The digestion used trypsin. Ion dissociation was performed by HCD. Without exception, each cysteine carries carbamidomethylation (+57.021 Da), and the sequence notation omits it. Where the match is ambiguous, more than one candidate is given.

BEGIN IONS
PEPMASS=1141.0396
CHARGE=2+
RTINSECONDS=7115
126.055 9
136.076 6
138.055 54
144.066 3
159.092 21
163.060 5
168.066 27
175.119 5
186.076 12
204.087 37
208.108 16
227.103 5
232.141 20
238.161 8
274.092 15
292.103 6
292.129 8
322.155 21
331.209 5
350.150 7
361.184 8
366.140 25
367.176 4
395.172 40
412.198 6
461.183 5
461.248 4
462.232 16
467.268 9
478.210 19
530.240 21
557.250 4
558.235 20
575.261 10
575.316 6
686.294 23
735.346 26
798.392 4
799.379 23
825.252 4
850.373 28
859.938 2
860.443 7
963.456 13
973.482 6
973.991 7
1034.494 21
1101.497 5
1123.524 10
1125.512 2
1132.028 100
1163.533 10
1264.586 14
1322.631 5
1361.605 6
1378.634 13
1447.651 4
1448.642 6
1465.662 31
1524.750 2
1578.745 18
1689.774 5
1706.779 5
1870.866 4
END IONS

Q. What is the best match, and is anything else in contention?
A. {"QPWYQLSNTEAIDCITQ[+0.9840]GR": "firm"}

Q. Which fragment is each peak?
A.
parent-H2O^2+ 1132.028
b3-NH3 395.172
y13 1465.662
y7 850.373
y6 735.346
b6-NH3 799.379
b5-NH3 686.294
imm. W 159.092
y9 1034.494
internal WY-CO 322.155
b4-NH3 558.235
y2 232.141
internal WYQ 478.210
y14 1578.745
y4 462.232
b2-H2O 208.108
y11 1264.586
y12 1378.634
y8 963.456
y10 1163.533
b4 575.261
y3 361.184
internal YQ 292.129
internal WY 350.150
y13-NH3 1448.642
b3 412.198
y12-NH3 1361.605
y5 575.316
imm. Y 136.076
y15-NH3 1689.774
y1 175.119
b9-NH3 1101.497
b4-H2O 557.250
b6-H2O 798.392
y13-H2O 1447.651

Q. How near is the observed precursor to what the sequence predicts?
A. A theoretical m/z of 1141.0313 puts the error at +7.3 ppm.

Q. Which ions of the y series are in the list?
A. y1, y2, y3, y4, y5, y6, y7, y8, y9, y10, y11, y12, y13 and y14.